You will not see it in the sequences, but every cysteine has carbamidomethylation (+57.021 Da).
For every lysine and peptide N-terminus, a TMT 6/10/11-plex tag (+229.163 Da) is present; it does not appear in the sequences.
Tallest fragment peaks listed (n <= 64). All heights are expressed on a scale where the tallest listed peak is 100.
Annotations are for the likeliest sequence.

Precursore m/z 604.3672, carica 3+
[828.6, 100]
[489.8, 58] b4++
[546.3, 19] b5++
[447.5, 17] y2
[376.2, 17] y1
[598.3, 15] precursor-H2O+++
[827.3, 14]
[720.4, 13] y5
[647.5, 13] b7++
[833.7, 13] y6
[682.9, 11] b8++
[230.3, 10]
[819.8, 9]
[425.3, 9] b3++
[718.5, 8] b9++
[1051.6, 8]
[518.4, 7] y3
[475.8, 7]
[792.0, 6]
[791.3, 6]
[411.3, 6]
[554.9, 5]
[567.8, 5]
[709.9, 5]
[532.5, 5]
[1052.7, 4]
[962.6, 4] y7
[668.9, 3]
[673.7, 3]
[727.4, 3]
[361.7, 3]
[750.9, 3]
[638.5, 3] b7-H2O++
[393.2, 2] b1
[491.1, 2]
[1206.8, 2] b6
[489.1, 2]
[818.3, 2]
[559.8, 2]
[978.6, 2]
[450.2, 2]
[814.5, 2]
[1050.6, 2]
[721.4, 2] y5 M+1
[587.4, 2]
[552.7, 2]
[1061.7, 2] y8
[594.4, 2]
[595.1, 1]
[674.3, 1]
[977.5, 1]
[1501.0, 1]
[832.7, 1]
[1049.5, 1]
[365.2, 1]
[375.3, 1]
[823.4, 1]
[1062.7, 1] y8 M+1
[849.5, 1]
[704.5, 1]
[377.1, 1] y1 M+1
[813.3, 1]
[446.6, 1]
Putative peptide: YKVEIDSAAK, high
Theoretical neutral mass: 1810.0809 Da
Error: -0.6 ppm
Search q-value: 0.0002
Protein: T-complex protein 1 subunit epsilon (PAPYR_797, A0ABQ8UUH6)
Protein positions: 264-273
Taxon: Paratrimastix pyriformis
Measured neutral mass: 1810.080 Da

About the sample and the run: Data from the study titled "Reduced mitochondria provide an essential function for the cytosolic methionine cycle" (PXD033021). Species sampled: Paratrimastix pyriformis. The study maps the subcellular proteome of the free-living anaerobic flagellate Paratrimastix pyriformis, which has reduced mitochondria, using LOPIT. Differential centrifugation fractions were TMT-labelled, pooled into one multiplex and split into high-pH reversed-phase fractions, to assign proteins to organelles including those of one-carbon folate metabolism. Proteolytic enzyme: trypsin. Measured on Orbitrap Fusion (CID). Fragment masses are of low resolution, good to about 0.5 m/z.